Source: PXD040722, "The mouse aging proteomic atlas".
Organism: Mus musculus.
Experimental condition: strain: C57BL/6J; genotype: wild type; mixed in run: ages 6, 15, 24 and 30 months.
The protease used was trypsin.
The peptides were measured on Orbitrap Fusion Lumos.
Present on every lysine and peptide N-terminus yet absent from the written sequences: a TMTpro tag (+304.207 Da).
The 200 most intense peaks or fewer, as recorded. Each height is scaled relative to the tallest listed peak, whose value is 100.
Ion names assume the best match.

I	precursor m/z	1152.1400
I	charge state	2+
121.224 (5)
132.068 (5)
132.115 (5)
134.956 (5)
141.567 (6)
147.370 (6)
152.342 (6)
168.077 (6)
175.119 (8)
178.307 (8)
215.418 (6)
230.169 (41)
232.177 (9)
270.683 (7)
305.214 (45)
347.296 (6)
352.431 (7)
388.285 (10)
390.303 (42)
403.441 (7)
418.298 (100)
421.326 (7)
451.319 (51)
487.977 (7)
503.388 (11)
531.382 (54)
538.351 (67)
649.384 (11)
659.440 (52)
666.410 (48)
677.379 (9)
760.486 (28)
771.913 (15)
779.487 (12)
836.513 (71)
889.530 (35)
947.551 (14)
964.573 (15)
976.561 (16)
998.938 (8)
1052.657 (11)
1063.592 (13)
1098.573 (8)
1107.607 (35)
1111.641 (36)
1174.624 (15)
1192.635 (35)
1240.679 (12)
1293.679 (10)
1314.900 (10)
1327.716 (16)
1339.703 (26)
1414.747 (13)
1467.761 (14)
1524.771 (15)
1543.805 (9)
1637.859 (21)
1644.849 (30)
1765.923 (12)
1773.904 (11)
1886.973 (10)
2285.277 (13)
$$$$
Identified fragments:
305.214 whole tag
390.303 a(1)
418.298 b(1)
451.319 y(1)
503.388 a(2)
531.382 b(2)
538.351 y(2)
649.384 y(3)-17
659.440 b(3)
666.410 y(3)
760.486 b(4)
779.487 y(4)
836.513 y(5)
889.530 b(5)
947.551 y(6)-17
964.573 y(6)
976.561 b(6)
1063.592 b(7)
1111.641 y(7)
1174.624 b(8)-18
1192.635 b(8)
1240.679 y(8)
1327.716 y(9)
1339.703 b(9)
1414.747 y(10)
1467.761 b(10)
1524.771 b(11)
1637.859 b(12)
1644.849 y(12)
1765.923 b(13)
Proposed peptide: LLQTESSEFQGLQSK
Probability: 99%
Elemental formula: C89[13C]14H169N21[15N]4O33; Monoisotopic mass: 2302.2666 Da; Mass error: -0.5 ppm; Taxon: Mus musculus; Neutral mass: 2302.265 Da; Order not shown by the fragments: none